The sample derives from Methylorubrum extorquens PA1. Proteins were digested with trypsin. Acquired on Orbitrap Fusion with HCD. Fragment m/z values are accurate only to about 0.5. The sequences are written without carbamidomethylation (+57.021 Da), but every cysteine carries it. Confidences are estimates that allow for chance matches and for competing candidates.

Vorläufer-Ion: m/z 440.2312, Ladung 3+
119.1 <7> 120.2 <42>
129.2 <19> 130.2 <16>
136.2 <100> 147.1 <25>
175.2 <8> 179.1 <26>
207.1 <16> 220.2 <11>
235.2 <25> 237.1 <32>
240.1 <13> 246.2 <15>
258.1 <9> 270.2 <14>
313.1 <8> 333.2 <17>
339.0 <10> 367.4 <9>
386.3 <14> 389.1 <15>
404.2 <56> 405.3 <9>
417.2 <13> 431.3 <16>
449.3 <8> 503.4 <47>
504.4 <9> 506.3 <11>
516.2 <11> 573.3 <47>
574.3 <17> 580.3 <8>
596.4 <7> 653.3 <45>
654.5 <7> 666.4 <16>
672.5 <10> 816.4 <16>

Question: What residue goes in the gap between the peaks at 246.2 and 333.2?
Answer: Peak-to-peak difference 87.0; matches serine (S), residue mass 87.0.

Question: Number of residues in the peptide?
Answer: It contains 12 residues.

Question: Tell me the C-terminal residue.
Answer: K = lysine.

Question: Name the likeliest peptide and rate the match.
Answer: VHPDGFYVASVK (confidence 99%)

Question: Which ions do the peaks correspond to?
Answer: immonium Y (136.2), y_4 (404.2), y_5 (503.4), b_6 (653.3), immonium F (120.2), b_2 (237.1), y_1 (147.1), y_1-H2O (129.2), y_3 (333.2), b_4-H2O (431.3), b_7 (816.4), y_6 (666.4), y_2 (246.2), y_4-H2O (386.3), b_5 (506.3), y_5 isotope (504.4), y_4 isotope (405.3), b_4 or b_8-H2O++ (449.3), b_6 isotope (654.5), b_2++ (119.1)

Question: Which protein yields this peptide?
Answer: 1,4-alpha-glucan branching enzyme GlgB (glgB, A0A1S1PA53), residues 115 to 126.

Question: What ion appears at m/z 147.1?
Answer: The signal at m/z 147.1 is annotated y_1: the last residue (K), charge 1+.

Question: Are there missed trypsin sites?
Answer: No missed cleavages.

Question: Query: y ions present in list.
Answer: y1, y2, y3, y4, y5 and y6.